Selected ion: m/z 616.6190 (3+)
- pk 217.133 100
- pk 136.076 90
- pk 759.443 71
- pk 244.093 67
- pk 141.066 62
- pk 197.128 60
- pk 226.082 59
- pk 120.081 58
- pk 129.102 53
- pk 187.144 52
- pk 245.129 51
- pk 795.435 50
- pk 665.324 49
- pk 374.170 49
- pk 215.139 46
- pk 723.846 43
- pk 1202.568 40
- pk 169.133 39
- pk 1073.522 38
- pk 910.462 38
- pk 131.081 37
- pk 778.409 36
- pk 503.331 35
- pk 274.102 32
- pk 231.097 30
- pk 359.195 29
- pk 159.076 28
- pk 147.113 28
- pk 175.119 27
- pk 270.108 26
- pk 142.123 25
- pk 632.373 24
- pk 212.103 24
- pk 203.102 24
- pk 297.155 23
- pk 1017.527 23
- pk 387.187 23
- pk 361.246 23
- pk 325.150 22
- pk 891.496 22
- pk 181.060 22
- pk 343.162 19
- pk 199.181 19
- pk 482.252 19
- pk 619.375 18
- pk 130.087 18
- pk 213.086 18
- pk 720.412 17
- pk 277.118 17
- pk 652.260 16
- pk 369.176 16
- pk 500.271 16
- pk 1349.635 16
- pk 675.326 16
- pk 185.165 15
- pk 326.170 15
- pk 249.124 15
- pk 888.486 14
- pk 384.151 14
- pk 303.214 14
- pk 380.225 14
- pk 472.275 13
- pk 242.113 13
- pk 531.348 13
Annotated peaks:
| m/z | ion |
|---|---|
| 147.113 | y1 +K |
| 303.214 | y2 +R |
| 503.331 | y4 +TV |
| 632.373 | y5 +E |
| 795.435 | y6 +Y |
| 910.462 | y7 +D |
| 1073.522 | y8 +Y |
| 1202.568 | y9 +E |
| 1349.635 | y10 +F |
| 675.326 | y10(2+) |
| 723.846 | y11(2+) +P |
| 159.076 | b2 +GT |
| 129.102 | y1-H2O |
| 130.087 | y1-NH3 |
| 778.409 | y6-NH3 |
| 141.066 | b2-H2O |
| 270.108 | b3-H2O |
| 384.151 | b4-H2O |
| 131.081 | a2 |
| 374.170 | internal PFE |
| 652.260 | internal PFEYD |
| 120.081 | imm(F) |
| 136.076 | imm(Y) |
Plausible peptides:
#1 GTENPFEYDYETVRK (almost certain, 99%)
Modifications: none; Elemental formula: C82H118N20O29; Precursor mass error: -1.2 ppm; Explained intensity: 41%; Backbone bonds with an ion: 11 of 14; From protein: Sodium/potassium-transporting ATPase subunit gamma (Fxyd2, Q04646); Protein's organism: Mus musculus; Neutral mass: 1846.835 Da; Order taken from the database: G1-T2, E3-N4, T12-V13
Probably co-isolated: ITEEPMGITLK, 2+, precursor 616.33. Ions: b2 215.139, y3 361.246, y5 531.348, y7 759.443, y8 888.486, y9 1017.527

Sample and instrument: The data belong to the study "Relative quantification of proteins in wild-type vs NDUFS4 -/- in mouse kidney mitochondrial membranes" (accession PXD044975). The sample was taken from Mus musculus. Sample conditions: material: kidney mitochondrial membranes; genotype: wild type; health: healthy; time: age 4-5 weeks. The protein sample was treated with trypsin for digestion. Instrument used: Q Exactive HF. Fragmentation used: HCD.